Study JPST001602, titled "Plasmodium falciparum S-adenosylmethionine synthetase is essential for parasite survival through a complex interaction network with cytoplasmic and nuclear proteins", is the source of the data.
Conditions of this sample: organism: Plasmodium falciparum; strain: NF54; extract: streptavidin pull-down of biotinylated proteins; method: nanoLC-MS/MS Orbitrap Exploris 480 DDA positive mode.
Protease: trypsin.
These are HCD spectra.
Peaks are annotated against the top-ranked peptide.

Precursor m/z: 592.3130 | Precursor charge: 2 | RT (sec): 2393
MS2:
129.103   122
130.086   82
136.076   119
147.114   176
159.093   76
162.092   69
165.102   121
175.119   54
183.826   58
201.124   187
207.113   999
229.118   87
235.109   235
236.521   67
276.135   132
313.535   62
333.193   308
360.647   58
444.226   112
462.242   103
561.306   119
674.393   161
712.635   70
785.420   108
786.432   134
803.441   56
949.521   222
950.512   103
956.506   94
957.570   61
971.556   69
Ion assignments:
- y1, 147.114
- y2, 333.193
- y3, 462.242
- y4, 561.306
- y5, 674.393
- y7, 949.521
- b2, 235.109
- y1-H2O, 129.103
- y1-NH3, 130.086
- y3-H2O, 444.226
- y6-NH3, 785.420
- a2, 207.113
- int VE-CO, 201.124
- int VE, 229.118
- int FQ, 276.135
- imm. W, 159.093
Rank 1: SFFQLVEWK
Estimated probability: 0.99
Not ruled out: n/a
Monoisotopic mass: 1182.6073 Da | Precursor mass error: +3.5 ppm | Intensity explained: 73% | Bonds covered: 6 of 8 | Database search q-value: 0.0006 | Residues the ladder does not order: S1-F2, F3-Q4